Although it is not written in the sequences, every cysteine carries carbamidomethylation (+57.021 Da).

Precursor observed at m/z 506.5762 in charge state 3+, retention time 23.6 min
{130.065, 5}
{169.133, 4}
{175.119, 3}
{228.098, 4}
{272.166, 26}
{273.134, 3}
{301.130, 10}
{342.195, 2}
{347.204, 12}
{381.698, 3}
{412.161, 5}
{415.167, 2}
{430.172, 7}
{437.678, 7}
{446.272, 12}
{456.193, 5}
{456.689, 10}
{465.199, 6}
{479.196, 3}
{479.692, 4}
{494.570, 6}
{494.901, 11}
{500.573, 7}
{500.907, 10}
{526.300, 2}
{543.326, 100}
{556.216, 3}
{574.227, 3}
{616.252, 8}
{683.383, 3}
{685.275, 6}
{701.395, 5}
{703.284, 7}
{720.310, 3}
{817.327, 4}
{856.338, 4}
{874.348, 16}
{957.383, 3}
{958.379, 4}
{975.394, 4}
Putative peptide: HYEWSNGTPVTAR (prob. 0.99)
Modifications: none
Monoisotopic mass: 1516.7059 Da
Precursor error: +0.6 ppm
Intensity explained: 81%
Backbone bonds with an ion: 10 of 12
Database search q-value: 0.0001
Residues the ladder does not order: H1-Y2, T11-A12
Annotated peaks: [(175.12, "y1"), (347.20, "y3"), (446.27, "y4"), (543.33, "y5"), (272.17, "y5(2+)"), (701.40, "y7"), (301.13, "b2"), (430.17, "b3"), (616.25, "b4"), (703.28, "b5"), (817.33, "b6"), (874.35, "b7"), (437.68, "b7(2+)"), (975.39, "b8"), (526.30, "y5-NH3"), (683.38, "y7-H2O"), (342.20, "y7-H2O(2+)"), (412.16, "b3-H2O"), (685.28, "b5-H2O"), (856.34, "b7-H2O"), (957.38, "b8-H2O"), (479.20, "b8-H2O(2+)"), (479.69, "b8-NH3(2+)"), (273.13, "a2"), (500.57, "parent-H2O(3+)"), (500.91, "parent-H2O(3+)+i"), (958.38, "b8-H2O+i")]

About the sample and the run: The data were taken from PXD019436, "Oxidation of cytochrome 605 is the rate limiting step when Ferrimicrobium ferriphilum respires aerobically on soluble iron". The material is from Ferrimicrobium acidiphilum DSM 19497. Conditions of this sample: run type: fraction series; strain: DSM 19497; material: cells; fraction: basic reverse phase fraction 08. The peptides result from digestion with trypsin. Fragmentation by HCD; spectra measured on Orbitrap Fusion.